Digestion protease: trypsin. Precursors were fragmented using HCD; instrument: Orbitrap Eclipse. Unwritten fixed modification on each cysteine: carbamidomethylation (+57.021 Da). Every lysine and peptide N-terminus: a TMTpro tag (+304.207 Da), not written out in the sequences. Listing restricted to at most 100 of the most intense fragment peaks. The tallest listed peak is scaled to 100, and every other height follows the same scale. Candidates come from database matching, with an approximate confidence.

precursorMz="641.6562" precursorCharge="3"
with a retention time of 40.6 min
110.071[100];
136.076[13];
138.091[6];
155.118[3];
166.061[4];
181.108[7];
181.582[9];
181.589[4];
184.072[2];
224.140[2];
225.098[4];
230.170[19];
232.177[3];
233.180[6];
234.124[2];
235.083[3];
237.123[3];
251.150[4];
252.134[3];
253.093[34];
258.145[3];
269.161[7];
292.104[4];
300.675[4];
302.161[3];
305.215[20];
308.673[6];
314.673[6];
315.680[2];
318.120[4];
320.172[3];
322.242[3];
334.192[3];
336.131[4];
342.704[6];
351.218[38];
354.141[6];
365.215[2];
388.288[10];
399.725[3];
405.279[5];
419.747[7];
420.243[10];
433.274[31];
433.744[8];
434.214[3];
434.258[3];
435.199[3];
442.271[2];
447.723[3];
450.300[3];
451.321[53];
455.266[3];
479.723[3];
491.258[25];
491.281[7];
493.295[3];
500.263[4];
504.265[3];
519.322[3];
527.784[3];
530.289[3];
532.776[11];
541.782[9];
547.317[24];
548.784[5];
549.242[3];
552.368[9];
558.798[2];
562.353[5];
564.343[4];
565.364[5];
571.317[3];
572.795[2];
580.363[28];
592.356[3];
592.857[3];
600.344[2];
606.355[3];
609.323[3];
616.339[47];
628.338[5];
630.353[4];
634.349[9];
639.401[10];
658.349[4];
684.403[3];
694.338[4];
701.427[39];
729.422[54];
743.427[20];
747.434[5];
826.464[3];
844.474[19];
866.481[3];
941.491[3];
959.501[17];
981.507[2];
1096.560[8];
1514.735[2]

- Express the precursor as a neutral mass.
  1921.947 Da, which is the difference m/z − 1.00728 multiplied by 3.

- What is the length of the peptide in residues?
  10 residues.

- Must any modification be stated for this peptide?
  Yes, specifically phosphorylation on S3.

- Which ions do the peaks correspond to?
  immonium H	110.071
immonium Y	136.076
int. HD-CO	225.098
int. IH	251.150
int. HD	253.093
cleaved tag	305.215
int. HDT-H2O	336.131
int. HDT	354.141
a1+	405.279
b1+	433.274
b5-H3PO4++	433.744
y1+	451.321
b6-H3PO4++	491.258
a2+	519.322
b2-NH3+	530.289
b7-H3PO4++	541.782
b2+	547.317
y6++	548.784
y2-H2O+	562.353
y2+	580.363
b3-H3PO4+	616.339
b4-H3PO4+	729.422
y3+	743.427
y4-H2O+	826.464
y4+	844.474
b5-H3PO4+	866.481
y5-H2O+	941.491
y5+	959.501
b6-H3PO4+	981.507
y6+	1096.560

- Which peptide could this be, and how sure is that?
  QNS(ph)IHDTYEK
Conf.: almost certain, 99%

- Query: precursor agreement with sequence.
  A theoretical m/z of 641.6550 puts the error at +1.9 ppm.

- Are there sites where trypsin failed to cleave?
  No site was missed.

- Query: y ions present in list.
  y1, y2, y3, y4, y5 and y6.

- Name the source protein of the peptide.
  Histone-arginine methyltransferase CARM1, putative (PF3D7_0811500, A0A5K1K956), residues 449 to 458.